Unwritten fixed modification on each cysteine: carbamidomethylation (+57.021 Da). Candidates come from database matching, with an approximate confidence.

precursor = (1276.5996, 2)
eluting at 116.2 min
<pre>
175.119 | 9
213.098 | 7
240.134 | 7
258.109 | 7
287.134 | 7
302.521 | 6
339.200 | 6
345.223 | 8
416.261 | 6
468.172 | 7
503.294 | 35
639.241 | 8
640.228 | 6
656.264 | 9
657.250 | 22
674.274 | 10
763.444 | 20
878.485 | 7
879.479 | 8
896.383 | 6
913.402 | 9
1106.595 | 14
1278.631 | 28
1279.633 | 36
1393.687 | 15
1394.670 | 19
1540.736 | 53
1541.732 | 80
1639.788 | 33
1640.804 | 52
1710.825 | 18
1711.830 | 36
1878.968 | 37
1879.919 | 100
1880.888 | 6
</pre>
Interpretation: TGQESGNPAAVFDGDLDDFISAGIR
Posterior probability: 99%
Chemical formula: C109H166N30O41 | Calculated monoisotopic mass: 2551.1827 Da | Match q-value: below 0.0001 | Protein: Peptide chain release factor 2 (prfB, A0ACD4BA32) | Residues: 337-361
Annotation:
175.119 → y1
345.223 → y3
416.261 → y4
503.294 → y5
763.444 → y7
1106.595 → y10
1278.631 → y12
1540.736 → y14
1639.788 → y15
1710.825 → y16
287.134 → b3
674.274 → b7
913.402 → b10
656.264 → b7-H2O
657.250 → b7-NH3
896.383 → b10-NH3
240.134 → int(PAA)
339.200 → int(PAAV)
1279.633 → y12 M+1
1541.732 → y14 M+1
1640.804 → y15 M+1
1711.830 → y16 M+1

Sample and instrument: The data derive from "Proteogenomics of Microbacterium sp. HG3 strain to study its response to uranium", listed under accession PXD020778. Material from Microbacterium sp. was analysed. Conditions of this sample: strain: HG3. Cleaved with trypsin. MS used: Q Exactive HF.